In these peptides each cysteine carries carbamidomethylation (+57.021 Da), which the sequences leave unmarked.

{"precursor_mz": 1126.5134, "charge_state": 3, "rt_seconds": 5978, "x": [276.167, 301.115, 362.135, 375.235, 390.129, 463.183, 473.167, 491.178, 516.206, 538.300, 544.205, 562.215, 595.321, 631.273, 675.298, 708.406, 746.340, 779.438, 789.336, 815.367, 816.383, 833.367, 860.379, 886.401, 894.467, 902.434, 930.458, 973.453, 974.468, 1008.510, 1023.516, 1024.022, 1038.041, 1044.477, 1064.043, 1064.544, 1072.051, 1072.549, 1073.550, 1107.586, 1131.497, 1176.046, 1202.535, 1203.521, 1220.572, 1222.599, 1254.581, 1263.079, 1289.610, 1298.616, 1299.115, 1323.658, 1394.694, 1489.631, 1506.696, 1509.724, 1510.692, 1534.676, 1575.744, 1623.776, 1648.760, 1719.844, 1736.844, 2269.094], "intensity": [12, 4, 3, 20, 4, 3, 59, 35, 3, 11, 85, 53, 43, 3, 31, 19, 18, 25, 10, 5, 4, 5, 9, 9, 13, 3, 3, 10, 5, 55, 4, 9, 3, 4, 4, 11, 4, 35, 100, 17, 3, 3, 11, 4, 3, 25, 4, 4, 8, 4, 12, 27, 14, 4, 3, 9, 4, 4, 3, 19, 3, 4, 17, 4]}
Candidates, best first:
- [Carbamyl]-QNYTALASAVDAMDFINDATDVNDALGYVTR - 0.90
Chemical formula: C144H221N39O53S; Intensity explained: 35%; Backbone bonds with an ion: 15 of 30; Neutral mass: 3376.518 Da
Matched peaks: 1008.510 is y9 | 595.321 is y5 | 1323.658 is y12 | 779.438 is y7 | 1222.599 is y11 | 375.235 is y3 | 708.406 is y6 | 1623.776 is y15 | 1107.586 is y10 | 1736.844 is y16 | 1394.694 is y13 | 894.467 is y8 | 276.167 is y2 | 538.300 is y4 | 1509.724 is y14 | 301.115 is internal NDA | 1719.844 is y16-NH3

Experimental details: Sample: Homo sapiens. Sample conditions: material: lung tissue; clinical group: adjacent non-malignant lung tissue; method: nanoLC-MS/MS, Q Exactive Plus, data-dependent, label-free. MS2 fragmentation method: HCD.